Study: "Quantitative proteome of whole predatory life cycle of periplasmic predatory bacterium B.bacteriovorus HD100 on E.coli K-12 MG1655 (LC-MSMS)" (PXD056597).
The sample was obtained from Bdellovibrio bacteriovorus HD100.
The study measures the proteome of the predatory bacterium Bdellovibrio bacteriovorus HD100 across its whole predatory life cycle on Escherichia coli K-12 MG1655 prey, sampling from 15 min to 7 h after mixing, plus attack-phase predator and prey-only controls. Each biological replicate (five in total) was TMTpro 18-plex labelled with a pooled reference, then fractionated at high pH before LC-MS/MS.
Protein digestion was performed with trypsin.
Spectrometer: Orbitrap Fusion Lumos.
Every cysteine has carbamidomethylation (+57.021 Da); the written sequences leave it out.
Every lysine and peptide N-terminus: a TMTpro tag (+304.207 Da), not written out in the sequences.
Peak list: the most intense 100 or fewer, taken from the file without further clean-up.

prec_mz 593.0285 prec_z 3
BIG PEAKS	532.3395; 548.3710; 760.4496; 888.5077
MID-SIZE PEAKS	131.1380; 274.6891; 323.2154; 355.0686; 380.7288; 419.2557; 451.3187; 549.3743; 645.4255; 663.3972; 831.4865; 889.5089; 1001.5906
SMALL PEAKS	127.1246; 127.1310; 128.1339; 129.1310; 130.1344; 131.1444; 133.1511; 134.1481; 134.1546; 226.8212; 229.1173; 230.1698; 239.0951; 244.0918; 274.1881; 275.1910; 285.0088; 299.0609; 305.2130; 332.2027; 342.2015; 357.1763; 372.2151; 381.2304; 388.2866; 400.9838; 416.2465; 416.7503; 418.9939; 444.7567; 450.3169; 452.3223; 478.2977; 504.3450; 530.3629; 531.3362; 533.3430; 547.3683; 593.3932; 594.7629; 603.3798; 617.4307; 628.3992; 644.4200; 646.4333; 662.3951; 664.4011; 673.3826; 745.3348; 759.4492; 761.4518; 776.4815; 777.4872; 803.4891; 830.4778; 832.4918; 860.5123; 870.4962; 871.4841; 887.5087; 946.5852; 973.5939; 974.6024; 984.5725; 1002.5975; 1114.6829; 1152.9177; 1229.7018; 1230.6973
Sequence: NLIDAGILDPK (confidence 99%)
PTMs: only the fixed ones; Formula: C68[13C]14H139N15[15N]4O23; Theoretical neutral mass: 1776.0642 Da; Matched intensity: 86%; Bond coverage: 10 of 10; Taxon: Bdellovibrio bacteriovorus; Precursor neutral mass: 1776.064 Da
Explained peaks: reporter (127.1246), reporter (127.1310), reporter (128.1339), reporter (129.1310), reporter (130.1344), reporter (131.1380), reporter (131.1444), reporter (133.1511), reporter (134.1481), reporter (134.1546), ID internal (229.1173), DAG internal (244.0918), y2^2 (274.6891), y2^2 iso1 (275.1910), tag ion (305.2130), y3^2 (332.2027), LID internal (342.2015), IDAG internal (357.1763), b1 (419.2557), y1 (451.3187), y1 iso1 (452.3223), a2 (504.3450), y2-H2O (530.3629), b2 (532.3395), b2 iso1 (533.3430), y2 (548.3710), y2 iso1 (549.3743), a3 (617.4307), b3-NH3 (628.3992), b3 (645.4255), b3 iso1 (646.4333), y3 (663.3972), y3 iso1 (664.4011), y4-NH3 (759.4492), b4 (760.4496), b4 iso1 (761.4518), y4 (776.4815), y4 iso1 (777.4872), a5 (803.4891), b5 (831.4865), b5 iso1 (832.4918), a6 (860.5123), b6-H2O (870.4962), b6-NH3 (871.4841), b6 (888.5077), b6 iso1 (889.5089), y6 (946.5852), a7 (973.5939), a7 iso1 (974.6024), b7-NH3 (984.5725), b7 (1001.5906), b7 iso1 (1002.5975), b8 (1114.6829), b9 (1229.7018), b9 iso1 (1230.6973)